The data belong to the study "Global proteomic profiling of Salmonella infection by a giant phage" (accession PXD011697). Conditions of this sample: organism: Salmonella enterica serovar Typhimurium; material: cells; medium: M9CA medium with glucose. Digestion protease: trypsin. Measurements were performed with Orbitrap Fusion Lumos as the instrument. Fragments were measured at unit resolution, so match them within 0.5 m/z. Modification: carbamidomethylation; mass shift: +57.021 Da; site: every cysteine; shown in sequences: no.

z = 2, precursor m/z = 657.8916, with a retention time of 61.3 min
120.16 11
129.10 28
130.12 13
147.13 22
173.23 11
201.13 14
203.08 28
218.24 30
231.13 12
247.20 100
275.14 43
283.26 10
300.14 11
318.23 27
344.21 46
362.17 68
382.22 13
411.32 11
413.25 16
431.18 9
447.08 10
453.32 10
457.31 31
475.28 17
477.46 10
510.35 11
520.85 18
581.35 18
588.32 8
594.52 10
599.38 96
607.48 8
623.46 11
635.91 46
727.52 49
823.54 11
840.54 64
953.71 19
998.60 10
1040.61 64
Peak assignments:
F immonium: 120.16
y1-H2O: 129.10
y1: 147.13
y2-NH3: 201.13
y2: 218.24
a2: 247.20
b2: 275.14
y6(2+) or y3-NH3: 300.14
b3-H2O: 344.21
b3: 362.17
b4-H2O: 457.31
b4: 475.28
y9(2+): 477.46
y10(2+): 520.85
y6-H2O: 581.35
b5: 588.32
y11(2+): 594.52
y6: 599.38
y7: 727.52
y8-NH3: 823.54
y8: 840.54
y9: 953.71
b9: 998.60
y10: 1040.61
Candidate: [Delta:H(2)C(2)]-TFSIIKPNAVAK, very likely, 85%; or none of these, long shot, 15%
Intensity explained: 76%
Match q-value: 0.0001
Precursor neutral mass: 1313.769 Da